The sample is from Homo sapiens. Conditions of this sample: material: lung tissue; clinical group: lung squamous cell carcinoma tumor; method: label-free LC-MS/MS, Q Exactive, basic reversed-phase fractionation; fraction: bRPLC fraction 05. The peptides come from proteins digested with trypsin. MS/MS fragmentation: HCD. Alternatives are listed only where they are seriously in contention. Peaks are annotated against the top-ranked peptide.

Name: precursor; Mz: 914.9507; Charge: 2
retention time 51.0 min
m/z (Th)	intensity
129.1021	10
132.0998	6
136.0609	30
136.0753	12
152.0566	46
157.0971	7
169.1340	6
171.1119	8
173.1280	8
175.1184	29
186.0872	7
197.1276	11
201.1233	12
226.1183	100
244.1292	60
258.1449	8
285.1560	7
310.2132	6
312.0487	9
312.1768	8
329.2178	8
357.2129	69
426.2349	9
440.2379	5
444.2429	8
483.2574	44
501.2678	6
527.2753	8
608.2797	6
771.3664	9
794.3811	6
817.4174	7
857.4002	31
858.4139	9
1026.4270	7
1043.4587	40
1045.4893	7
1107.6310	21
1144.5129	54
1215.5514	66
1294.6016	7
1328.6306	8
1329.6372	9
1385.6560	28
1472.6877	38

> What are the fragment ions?
175.1184 (y1 +R) | 312.1768 (y2 +H) | 440.2379 (y3 +Q) | 527.2753 (y4 +S) | 857.4002 (y7 +SGW) | 1043.4587 (y9 +GE) | 1144.5129 (y10 +T) | 1215.5514 (y11 +A) | 608.2797 (y11^2) | 1328.6306 (y12 +L) | 1385.6560 (y13 +G) | 1472.6877 (y14 +S) | 244.1292 (b2 +[Carbamyl]-SL) | 357.2129 (b3 +L) | 444.2429 (b4 +S) | 501.2678 (b5 +G) | 1026.4270 (y9-NH3) | 226.1183 (b2-H2O) | 426.2349 (b4-H2O) | 483.2574 (b5-H2O) | 329.2178 (a3) | 171.1119 (int GL) | 173.1280 (int LS-CO) | 201.1233 (int LS) | 258.1449 (int LSG) | 1329.6372 (y12 isotope)

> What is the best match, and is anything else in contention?
[Carbamyl]-SLLSGLATGESGWSQHR (confident)